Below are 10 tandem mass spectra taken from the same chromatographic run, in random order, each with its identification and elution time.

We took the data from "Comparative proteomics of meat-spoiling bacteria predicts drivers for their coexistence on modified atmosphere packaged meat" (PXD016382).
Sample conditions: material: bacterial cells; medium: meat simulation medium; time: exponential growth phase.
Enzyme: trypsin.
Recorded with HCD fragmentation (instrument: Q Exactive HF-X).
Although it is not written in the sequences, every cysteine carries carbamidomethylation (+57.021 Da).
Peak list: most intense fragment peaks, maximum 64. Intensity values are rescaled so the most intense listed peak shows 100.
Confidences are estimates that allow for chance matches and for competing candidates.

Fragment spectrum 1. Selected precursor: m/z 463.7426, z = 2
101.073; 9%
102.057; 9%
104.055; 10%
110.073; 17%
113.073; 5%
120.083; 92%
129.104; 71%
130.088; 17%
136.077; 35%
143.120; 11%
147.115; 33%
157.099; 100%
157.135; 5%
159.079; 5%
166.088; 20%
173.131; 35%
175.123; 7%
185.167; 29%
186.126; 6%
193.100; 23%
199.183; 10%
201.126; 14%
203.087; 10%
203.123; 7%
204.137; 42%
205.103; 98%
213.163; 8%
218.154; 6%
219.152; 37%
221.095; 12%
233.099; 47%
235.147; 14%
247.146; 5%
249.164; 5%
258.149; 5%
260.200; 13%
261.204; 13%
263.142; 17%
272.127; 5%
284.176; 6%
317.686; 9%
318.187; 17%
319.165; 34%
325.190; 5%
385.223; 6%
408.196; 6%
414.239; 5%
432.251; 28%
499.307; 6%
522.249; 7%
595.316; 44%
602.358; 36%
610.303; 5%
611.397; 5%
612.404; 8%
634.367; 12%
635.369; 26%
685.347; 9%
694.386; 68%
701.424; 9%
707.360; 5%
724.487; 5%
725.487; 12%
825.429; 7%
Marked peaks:
147.12 → y1
204.14 → y2
319.17 → y3
432.25 → y4
595.32 → y5
694.39 → y6
825.43 → y7
233.10 → b2
129.10 → y1-H2O
130.09 → y1-NH3
186.13 → y2-H2O
414.24 → y4-H2O
205.10 → a2
104.06 → immonium M
136.08 → immonium Y
Putative peptide: TMVYLDGK
Confidence: firm, 99%
Runners-up: -
Elution time: 39.1 minutes

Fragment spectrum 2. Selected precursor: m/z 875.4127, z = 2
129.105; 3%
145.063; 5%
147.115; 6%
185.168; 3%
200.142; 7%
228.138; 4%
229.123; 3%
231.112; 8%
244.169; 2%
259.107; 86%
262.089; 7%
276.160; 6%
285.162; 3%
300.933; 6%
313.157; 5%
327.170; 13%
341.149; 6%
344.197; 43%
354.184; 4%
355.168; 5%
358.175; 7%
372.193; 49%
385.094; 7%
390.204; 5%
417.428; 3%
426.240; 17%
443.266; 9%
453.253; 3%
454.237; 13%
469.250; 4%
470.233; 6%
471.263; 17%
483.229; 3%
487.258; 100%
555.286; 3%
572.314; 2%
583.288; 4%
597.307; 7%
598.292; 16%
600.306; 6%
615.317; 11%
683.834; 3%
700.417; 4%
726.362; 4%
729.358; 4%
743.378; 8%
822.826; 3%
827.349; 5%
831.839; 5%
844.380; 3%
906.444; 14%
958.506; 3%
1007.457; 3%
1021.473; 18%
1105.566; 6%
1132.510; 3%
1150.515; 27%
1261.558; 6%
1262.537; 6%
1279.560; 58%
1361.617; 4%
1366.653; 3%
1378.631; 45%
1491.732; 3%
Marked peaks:
147.12 → y1
276.16 → y2
390.20 → y3
487.26 → y4
615.32 → y5
743.38 → y6
906.44 → y7
1021.47 → y8
1150.52 → y9
1279.56 → y10
1378.63 → y11
145.06 → b2
259.11 → b3
372.19 → b4
471.26 → b5
600.31 → b6
729.36 → b7
844.38 → b8
129.11 → y1-H2O
469.25 → y4-H2O
470.23 → y4-NH3
597.31 → y5-H2O
598.29 → y5-NH3
1132.51 → y9-H2O
1261.56 → y10-H2O
1262.54 → y10-NH3
354.18 → b4-H2O
355.17 → b4-NH3
453.25 → b5-H2O
454.24 → b5-NH3
827.35 → b8-NH3
231.11 → a3
344.20 → a4
443.27 → a5
572.31 → a6
200.14 → internal NI-CO
228.14 → internal NI
229.12 → internal VE
285.16 → internal GNI
341.15 → internal PNE
Putative peptide: SGNIVEEDYQQPNEK
Confidence: firm, 99%
Runners-up: -
Elution time: 35.1 minutes

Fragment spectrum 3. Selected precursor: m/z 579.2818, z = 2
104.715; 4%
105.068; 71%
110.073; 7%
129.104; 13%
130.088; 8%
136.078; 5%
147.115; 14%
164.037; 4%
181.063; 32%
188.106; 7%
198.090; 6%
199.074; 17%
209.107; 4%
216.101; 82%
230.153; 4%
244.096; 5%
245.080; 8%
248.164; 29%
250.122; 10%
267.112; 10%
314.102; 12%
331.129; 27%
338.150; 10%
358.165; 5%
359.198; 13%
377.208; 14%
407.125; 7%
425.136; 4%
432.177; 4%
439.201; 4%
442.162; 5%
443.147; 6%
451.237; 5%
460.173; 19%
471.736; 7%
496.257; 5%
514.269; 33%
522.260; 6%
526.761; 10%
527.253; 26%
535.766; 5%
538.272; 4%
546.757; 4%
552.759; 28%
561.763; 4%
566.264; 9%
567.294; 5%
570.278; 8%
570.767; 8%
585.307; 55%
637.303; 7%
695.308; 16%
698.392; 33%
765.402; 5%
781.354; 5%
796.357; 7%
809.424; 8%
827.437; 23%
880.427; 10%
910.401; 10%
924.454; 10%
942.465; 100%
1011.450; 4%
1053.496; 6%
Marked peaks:
147.12 → y1
248.16 → y2
377.21 → y3
514.27 → y4
585.31 → y5
698.39 → y6
827.44 → y7
942.47 → y8
471.74 → y8^2
535.77 → y9^2
216.10 → b2
331.13 → b3
460.17 → b4
781.35 → b7
910.40 → b8
1011.45 → b9
129.10 → y1-H2O
130.09 → y1-NH3
230.15 → y2-H2O
359.20 → y3-H2O
496.26 → y4-H2O
567.29 → y5-H2O
809.42 → y7-H2O
924.45 → y8-H2O
1053.50 → y9-NH3
526.76 → y9-H2O^2
527.25 → y9-NH3^2
198.09 → b2-H2O
199.07 → b2-NH3
314.10 → b3-NH3
442.16 → b4-H2O
443.15 → b4-NH3
188.11 → a2
432.18 → a4
570.28 → p-H2O^2
570.77 → p-NH3^2
209.11 → internal AH
244.10 → internal QD
245.08 → internal DE
267.11 → internal HE
338.15 → internal AHE
358.17 → internal DEI
439.20 → internal AHET
451.24 → internal EIAH
110.07 → immonium H
Putative peptide: SQDEIAHETK
Confidence: firm, 99%
Runners-up: -
Elution time: 28.8 minutes

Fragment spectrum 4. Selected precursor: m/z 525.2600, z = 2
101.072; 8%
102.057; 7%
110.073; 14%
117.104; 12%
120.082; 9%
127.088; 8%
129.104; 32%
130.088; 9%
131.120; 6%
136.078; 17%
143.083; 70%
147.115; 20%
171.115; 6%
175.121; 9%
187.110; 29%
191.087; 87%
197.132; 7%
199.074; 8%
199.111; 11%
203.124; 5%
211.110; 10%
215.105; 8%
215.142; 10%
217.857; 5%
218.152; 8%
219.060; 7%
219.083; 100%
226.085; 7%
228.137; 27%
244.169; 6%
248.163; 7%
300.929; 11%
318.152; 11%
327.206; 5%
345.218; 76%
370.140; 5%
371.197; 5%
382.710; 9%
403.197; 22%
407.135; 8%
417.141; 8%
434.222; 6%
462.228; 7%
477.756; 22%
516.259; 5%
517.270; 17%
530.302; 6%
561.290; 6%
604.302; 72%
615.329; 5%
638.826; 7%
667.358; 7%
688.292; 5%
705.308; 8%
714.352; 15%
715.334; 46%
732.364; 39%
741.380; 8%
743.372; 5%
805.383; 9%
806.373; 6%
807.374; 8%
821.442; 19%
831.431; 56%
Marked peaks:
147.12 → y1
248.16 → y2
345.22 → y3
517.27 → y5
604.30 → y6
732.36 → y7
831.43 → y8
219.08 → b2
318.15 → b3
129.10 → y1-H2O
130.09 → y1-NH3
327.21 → y3-H2O
714.35 → y7-H2O
715.33 → y7-NH3
191.09 → a2
171.12 → internal PT-CO
199.11 → internal PT
228.14 → internal VQ
101.07 → immonium Q
Putative peptide: SMVQSGDPTK
Confidence: firm, 99%
Runners-up: -
Elution time: 25.7 minutes

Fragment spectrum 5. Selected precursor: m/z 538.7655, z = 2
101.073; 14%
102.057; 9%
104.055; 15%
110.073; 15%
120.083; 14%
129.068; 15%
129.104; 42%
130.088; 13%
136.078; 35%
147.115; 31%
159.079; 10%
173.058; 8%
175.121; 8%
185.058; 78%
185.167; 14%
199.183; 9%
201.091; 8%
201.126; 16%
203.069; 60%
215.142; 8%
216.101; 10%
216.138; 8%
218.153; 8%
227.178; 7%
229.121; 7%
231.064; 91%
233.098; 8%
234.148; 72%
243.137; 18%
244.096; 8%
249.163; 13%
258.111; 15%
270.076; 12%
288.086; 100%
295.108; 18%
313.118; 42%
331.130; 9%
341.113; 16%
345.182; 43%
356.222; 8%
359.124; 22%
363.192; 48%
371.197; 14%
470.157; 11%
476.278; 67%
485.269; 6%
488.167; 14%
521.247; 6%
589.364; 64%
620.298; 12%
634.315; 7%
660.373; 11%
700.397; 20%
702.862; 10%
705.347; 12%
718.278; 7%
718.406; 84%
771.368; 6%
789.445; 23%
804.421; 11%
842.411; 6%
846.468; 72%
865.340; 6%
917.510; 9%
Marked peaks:
147.12 → y1
234.15 → y2
363.19 → y3
476.28 → y4
589.36 → y5
718.41 → y6
789.45 → y7
846.47 → y8
231.06 → b2
288.09 → b3
359.12 → b4
488.17 → b5
129.10 → y1-H2O
130.09 → y1-NH3
216.14 → y2-H2O
345.18 → y3-H2O
700.40 → y6-H2O
270.08 → b3-H2O
341.11 → b4-H2O
470.16 → b5-H2O
203.07 → a2
331.13 → a4
101.07 → internal GA-CO
129.07 → internal GA
173.06 → internal N[+0.9840]G
199.18 → internal II-CO
201.09 → internal AE
215.14 → internal EI-CO
227.18 → internal II
243.14 → internal EI
244.10 → internal N[+0.9840]GA
258.11 → internal GAE
356.22 → internal EII
371.20 → internal GAEI
485.27 → internal EIIE
102.06 → immonium E
Putative peptide: DN[+0.9840]GAEIIESK
Confidence: firm, 98%
Runners-up: -
Elution time: 35.7 minutes

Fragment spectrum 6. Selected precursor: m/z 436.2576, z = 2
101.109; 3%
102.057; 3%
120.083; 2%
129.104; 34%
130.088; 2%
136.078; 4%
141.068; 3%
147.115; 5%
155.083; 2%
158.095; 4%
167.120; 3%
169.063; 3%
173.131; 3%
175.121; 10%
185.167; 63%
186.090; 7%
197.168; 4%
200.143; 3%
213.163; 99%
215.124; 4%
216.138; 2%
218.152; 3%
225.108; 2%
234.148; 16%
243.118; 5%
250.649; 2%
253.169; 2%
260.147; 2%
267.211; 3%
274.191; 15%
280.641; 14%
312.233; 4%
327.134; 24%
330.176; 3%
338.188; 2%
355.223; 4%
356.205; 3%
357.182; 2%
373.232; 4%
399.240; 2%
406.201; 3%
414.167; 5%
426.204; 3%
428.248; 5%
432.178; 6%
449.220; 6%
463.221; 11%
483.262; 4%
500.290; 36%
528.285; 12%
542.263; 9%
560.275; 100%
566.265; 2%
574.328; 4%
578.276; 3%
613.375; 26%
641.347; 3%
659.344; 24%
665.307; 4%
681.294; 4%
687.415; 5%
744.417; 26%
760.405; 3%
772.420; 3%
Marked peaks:
147.12 → y1
234.15 → y2
406.20 → y4
463.22 → y5
560.28 → y6
280.64 → y6^2
659.34 → y7
330.18 → y7^2
213.16 → b2
312.23 → b3
129.10 → y1-H2O
130.09 → y1-NH3
216.14 → y2-H2O
542.26 → y6-H2O
185.17 → a2
155.08 → internal PG
327.13 → internal PGGD
414.17 → internal PGGDS
101.11 → immonium K
Putative peptide: VLVPGGDSK
Confidence: good, 90%
Runners-up: -
Elution time: 31.5 minutes

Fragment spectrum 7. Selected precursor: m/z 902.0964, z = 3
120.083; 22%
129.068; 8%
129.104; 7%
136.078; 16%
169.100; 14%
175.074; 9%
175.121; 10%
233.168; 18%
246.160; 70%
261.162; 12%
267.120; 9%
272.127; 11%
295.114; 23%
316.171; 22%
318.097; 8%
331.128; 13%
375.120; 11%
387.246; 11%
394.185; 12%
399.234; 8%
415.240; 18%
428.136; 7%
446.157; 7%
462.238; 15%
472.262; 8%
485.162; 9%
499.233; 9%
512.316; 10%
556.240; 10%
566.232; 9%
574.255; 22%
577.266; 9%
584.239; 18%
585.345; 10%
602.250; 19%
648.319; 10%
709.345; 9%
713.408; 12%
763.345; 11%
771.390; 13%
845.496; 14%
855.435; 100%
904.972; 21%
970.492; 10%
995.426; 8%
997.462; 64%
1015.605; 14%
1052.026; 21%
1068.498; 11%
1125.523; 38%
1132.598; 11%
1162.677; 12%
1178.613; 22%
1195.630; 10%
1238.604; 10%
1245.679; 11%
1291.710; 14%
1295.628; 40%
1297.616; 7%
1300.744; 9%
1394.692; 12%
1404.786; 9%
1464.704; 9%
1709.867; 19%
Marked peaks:
175.12 → y1
246.16 → y2
462.24 → y4
577.27 → y5
763.35 → y6
997.46 → y8
499.23 → y8^2
1068.50 → y9
1125.52 → y10
1238.60 → y11
1295.63 → y12
648.32 → y12^2
1394.69 → y13
771.39 → y14^2
1709.87 → y16
855.44 → y16^2
904.97 → y17^2
970.49 → y18^2
1052.03 → y19^2
129.07 → b2
331.13 → b4
446.16 → b5
602.25 → b7
995.43 → b10
584.24 → b7-H2O
574.26 → a7
169.10 → internal PA
267.12 → internal YM-CO
272.13 → internal DGV
295.11 → internal YM
316.17 → internal PAF
318.10 → internal N[+0.9840]SD
375.12 → internal GN[+0.9840]SD
394.19 → internal VYM
415.24 → internal VPAF
472.26 → internal PAFVG
585.35 → internal PAFVGL
120.08 → immonium F
136.08 → immonium Y
Putative peptide: AGN[+0.9840]SDGVYMVPAFVGLGAPHWDTDAR
Confidence: good, 95%
Runners-up: -
Elution time: 60.3 minutes

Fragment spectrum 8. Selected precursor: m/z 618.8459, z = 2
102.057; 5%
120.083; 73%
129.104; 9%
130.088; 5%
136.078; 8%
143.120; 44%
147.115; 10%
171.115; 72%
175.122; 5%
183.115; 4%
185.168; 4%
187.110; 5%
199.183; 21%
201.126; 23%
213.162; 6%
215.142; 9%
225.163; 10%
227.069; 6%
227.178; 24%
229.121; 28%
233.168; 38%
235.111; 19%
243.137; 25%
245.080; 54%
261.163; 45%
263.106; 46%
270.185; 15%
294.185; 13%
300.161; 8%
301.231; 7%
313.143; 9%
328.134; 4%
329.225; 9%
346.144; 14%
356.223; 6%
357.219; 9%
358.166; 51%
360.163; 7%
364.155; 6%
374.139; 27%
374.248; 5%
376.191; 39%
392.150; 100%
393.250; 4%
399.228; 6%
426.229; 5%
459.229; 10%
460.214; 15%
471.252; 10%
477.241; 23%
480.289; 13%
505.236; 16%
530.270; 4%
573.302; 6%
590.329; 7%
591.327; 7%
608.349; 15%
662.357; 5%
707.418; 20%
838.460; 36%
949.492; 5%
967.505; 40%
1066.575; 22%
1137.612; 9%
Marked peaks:
147.12 → y1
294.19 → y2
480.29 → y4
608.35 → y5
707.42 → y6
838.46 → y7
967.51 → y8
1066.58 → y9
1137.61 → y10
171.12 → b2
270.19 → b3
399.23 → b4
530.27 → b5
129.10 → y1-H2O
130.09 → y1-NH3
591.33 → y5-NH3
949.49 → y8-H2O
143.12 → a2
300.16 → internal AVE
360.16 → internal VEM
102.06 → immonium E
120.08 → immonium F
Putative peptide: VAVEMVQSVFK
Confidence: firm, 99%
Runners-up: -
Elution time: 52.3 minutes

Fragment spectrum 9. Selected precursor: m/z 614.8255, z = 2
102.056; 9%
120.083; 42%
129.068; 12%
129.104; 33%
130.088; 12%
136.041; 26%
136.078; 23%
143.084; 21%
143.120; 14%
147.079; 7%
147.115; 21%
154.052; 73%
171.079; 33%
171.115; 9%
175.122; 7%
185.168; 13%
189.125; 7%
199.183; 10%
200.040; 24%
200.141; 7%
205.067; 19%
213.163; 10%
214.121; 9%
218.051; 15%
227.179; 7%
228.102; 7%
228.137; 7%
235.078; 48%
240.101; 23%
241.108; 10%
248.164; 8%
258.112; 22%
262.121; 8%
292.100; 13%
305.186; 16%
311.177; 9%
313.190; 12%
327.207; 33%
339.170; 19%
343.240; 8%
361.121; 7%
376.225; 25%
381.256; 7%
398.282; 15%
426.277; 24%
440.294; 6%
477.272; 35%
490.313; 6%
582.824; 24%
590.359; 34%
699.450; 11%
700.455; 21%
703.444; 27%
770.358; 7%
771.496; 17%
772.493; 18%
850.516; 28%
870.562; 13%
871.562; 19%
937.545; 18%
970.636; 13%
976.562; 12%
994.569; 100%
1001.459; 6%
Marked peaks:
147.12 → y1
248.16 → y2
305.19 → y3
376.23 → y4
477.27 → y5
590.36 → y6
703.44 → y7
850.52 → y8
937.55 → y9
994.57 → y10
235.08 → b2
292.10 → b3
129.10 → y1-H2O
130.09 → y1-NH3
976.56 → y10-H2O
171.08 → b2-CH4SO
228.10 → b3-CH4SO
361.12 → b4-H2O
582.82 → p-CH4SO^2
120.08 → immonium F
Putative peptide: SM[+15.9949]GSFLLTAGTK
Confidence: firm, 99%
Runners-up: -
Elution time: 45.2 minutes

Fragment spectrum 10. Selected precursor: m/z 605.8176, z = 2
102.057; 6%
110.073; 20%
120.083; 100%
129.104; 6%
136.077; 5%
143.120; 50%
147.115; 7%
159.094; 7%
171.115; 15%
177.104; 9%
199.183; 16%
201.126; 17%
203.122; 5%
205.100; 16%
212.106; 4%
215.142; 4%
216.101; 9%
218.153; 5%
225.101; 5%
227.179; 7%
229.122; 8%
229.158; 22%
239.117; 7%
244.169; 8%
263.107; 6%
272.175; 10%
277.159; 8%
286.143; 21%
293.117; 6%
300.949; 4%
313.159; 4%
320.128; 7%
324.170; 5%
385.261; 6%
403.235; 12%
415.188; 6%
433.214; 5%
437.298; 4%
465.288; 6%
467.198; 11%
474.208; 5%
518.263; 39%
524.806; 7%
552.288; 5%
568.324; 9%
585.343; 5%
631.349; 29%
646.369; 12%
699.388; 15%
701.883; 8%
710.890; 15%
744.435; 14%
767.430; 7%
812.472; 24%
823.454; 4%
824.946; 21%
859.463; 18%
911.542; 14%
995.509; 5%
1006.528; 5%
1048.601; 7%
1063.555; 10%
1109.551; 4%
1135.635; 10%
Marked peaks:
147.12 → y1
218.15 → y2
403.24 → y4
518.26 → y5
631.35 → y6
744.44 → y7
859.46 → y8
1006.53 → y9
1063.56 → y10
205.10 → b2
467.20 → b4
129.10 → y1-H2O
201.13 → y2-NH3
177.10 → a2
286.14 → internal LN[+0.9840]G
320.13 → internal GFD
433.21 → internal GFDL
120.08 → immonium F
Putative peptide: FGFDLLN[+0.9840]GQAK
Confidence: firm, 99%
Runners-up: -
Elution time: 56.2 minutes